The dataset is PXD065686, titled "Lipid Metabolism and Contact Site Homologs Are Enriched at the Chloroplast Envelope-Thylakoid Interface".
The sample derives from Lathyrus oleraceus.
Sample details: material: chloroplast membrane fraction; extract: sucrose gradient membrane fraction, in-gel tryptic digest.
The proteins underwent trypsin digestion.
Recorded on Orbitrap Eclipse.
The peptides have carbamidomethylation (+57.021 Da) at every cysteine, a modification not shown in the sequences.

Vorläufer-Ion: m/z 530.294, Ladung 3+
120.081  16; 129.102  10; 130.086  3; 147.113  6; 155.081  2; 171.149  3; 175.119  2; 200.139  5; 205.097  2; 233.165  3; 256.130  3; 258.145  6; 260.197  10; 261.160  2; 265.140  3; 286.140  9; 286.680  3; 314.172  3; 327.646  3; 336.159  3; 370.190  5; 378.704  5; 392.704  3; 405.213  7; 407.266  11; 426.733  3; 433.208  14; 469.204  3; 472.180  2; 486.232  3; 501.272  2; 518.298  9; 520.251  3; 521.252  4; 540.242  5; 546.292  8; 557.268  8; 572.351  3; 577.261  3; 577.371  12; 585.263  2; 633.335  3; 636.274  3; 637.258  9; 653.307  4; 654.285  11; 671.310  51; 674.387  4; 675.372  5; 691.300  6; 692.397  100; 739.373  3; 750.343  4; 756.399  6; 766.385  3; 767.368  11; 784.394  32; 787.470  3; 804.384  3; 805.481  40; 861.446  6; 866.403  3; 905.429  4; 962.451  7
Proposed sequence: AKDNGANIIN(+0.98)GLFLK
Probability correct: 0.99
Molecular formula: C71H117N19O22
Protein: Geranylgeranyl diphosphate reductase, chloroplastic (KIW84_041657, A0A9D4XD85)
Residues: 153-167
Ions assigned:
| m/z | ion |
|---|---|
| 120.08 | imm F |
| 129.10 | y1-H2O |
| 130.09 | y1-NH3 |
| 147.11 | y1 |
| 200.14 | b2 |
| 233.17 | LF-CO internal |
| 260.20 | y2 |
| 261.16 | LF internal |
| 286.14 | IN(+0.98)G internal |
| 327.65 | b7-NH3^2 |
| 336.16 | b7^2 |
| 392.70 | b8^2 |
| 407.27 | y3 |
| 433.21 | N(+0.98)GLF internal |
| 469.20 | b5-NH3 |
| 486.23 | b5 |
| 540.24 | b6-NH3 |
| 557.27 | b6 |
| 577.37 | y5 |
| 653.31 | b7-H2O |
| 654.29 | b7-NH3 |
| 671.31 | b7 |
| 675.37 | y6-NH3 |
| 692.40 | y6 |
| 756.40 | a8 |
| 766.39 | b8-H2O |
| 767.37 | b8-NH3 |
| 784.39 | b8 |
| 805.48 | y7 |